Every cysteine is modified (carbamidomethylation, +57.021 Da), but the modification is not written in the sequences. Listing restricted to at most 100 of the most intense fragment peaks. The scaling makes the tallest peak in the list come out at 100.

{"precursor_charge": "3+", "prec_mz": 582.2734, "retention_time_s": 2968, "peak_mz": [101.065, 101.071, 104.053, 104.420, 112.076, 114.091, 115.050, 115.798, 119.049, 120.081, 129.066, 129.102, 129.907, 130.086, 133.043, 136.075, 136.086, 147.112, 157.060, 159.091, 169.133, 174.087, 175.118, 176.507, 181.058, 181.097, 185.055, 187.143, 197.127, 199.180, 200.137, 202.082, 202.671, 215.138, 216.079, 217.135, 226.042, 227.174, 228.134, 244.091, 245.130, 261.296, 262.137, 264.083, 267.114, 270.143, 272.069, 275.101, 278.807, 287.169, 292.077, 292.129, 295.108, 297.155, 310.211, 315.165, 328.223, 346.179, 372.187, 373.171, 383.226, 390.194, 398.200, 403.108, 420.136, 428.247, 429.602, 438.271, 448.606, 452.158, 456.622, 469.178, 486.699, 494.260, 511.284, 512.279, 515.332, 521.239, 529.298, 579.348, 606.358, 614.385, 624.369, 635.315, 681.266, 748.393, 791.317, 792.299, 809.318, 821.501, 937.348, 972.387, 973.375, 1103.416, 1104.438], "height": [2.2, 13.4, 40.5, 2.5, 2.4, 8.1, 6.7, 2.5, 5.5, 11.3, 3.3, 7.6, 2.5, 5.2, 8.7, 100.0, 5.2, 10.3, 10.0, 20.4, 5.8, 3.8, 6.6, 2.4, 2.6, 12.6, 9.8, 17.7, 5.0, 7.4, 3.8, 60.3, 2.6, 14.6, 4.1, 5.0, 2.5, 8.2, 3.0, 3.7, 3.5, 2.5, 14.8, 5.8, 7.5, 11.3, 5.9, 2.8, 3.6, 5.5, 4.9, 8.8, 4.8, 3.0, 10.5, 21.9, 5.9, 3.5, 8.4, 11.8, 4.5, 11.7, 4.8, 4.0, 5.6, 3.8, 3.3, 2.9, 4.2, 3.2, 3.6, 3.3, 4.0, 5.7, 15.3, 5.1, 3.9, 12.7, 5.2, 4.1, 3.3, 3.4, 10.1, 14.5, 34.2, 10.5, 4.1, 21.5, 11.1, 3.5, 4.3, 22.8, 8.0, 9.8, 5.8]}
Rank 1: SNILTLMYQCMQDK (prob. 99%)
PTMs: only the fixed ones; Error: -0.6 ppm; Intensity explained: 72%; Backbone bonds with an ion: 12 of 13; Protein match: Transportin-1 (TNPO1, Q92973); Residues: 674-687; Taxon: Homo sapiens; Order not fixed by the main ion series: S1-N2
Ions assigned: imm. Q 101.07, imm. M 104.05, y1-H2O 129.10, y1-NH3 130.09, imm. C(cam) 133.04, imm. Y 136.08, y1 147.11, a2 174.09, b2-NH3 185.06, int. LT-CO 187.14, int. LT-H2O 197.13, int. IL-CO 199.18, int. NI-CO 200.14, b2 202.08, int. LT 215.14, int. LM-CO 217.14, int. IL 227.17, int. NI 228.13, int. QD 244.09, int. LM 245.13, y2 262.14, int. CM-CO 264.08, int. MY-CO 267.11, a3 287.17, int. CM 292.08, int. YQ 292.13, int. MY 295.11, b3-H2O 297.16, int. ILT-H2O 310.21, b3 315.17, int. ILT 328.22, int. TLM 346.18, y3-H2O 372.19, y3-NH3 373.17, y3 390.19, int. QCM 420.14, b4 428.25, int. YQC 452.16, y7++ 486.70, b5-H2O 511.28, b5-NH3 512.28, y4 521.24, b5 529.30, b6-H2O 624.37, y5 681.27, y6-H2O 791.32, y6-NH3 792.30, y6 809.32, y7 972.39, y8 1103.42

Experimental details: The sample derives from Homo sapiens. Sample details: strain: 293FT; material: cells; genotype: Flag-TMEM216 expression; treatment: Flag pull-down, bait TMEM216; extract: anti-Flag affinity eluate, SDS-PAGE gel band. Digestion was done with trypsin. Fragmentation: HCD; instrument: Q Exactive.